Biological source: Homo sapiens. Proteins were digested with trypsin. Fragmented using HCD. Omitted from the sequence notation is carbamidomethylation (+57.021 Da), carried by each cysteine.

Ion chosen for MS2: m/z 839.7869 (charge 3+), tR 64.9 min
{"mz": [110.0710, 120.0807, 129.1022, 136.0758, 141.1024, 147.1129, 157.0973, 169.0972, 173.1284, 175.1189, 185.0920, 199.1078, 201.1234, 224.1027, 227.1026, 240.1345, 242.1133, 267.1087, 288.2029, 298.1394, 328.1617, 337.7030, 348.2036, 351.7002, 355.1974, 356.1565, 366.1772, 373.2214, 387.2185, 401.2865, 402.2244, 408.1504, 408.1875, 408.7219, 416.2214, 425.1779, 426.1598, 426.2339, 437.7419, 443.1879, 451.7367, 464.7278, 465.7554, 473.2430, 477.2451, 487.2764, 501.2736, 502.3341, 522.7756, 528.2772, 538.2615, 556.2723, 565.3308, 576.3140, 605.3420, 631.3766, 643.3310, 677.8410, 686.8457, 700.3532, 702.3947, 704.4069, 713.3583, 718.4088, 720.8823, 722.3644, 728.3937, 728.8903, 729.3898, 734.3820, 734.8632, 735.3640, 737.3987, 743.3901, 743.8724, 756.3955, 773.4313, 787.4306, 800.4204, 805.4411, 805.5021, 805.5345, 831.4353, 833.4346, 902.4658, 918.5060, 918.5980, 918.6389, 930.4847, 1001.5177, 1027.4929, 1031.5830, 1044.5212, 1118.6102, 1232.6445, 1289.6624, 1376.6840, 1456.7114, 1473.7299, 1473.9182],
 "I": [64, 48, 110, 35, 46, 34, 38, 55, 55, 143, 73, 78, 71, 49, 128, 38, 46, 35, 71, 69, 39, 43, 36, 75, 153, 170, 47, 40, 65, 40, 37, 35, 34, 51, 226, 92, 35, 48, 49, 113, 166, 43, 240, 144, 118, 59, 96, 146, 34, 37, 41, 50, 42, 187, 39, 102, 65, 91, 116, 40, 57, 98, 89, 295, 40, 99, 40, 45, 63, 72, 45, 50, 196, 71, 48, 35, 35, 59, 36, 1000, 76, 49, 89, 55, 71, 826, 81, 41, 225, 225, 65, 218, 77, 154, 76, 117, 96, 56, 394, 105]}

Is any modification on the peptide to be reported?
Yes, record carbamylation on the N-terminus.

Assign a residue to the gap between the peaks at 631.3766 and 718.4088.
Gap 87.0322: serine (S), residue mass 87.0320.

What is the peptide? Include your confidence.
[+43.0058]-APEKPLHEVPSGNSLLSSETILR, probability 0.98

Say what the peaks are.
{"175.12": "y1", "288.20": "y2", "401.29": "y3", "502.33": "y4", "631.38": "y5", "718.41": "y6", "805.44": "y7", "737.40": "y14 2+", "408.72": "b7 2+", "473.24": "b8 2+", "522.78": "b9 2+", "643.33": "b12 2+", "700.35": "b13 2+", "743.87": "b14 2+", "787.43": "y7-H2O", "728.39": "y14-H2O 2+", "728.89": "y14-NH3 2+", "464.73": "b8-NH3 2+", "734.86": "b14-H2O 2+", "224.10": "internal PSG-H2O", "242.11": "internal PSG", "348.20": "internal PLH", "355.20": "internal PEK", "356.16": "internal PSGN", "366.18": "internal HEV", "443.19": "internal PSGNS", "477.25": "internal PLHE", "556.27": "internal PSGNSL", "565.33": "internal PEKPL", "576.31": "internal PLHEV", "702.39": "internal PEKPLH", "110.07": "imm(H)", "729.39": "y14-NH3 2+ isotope", "735.36": "b14-H2O 2+ isotope"}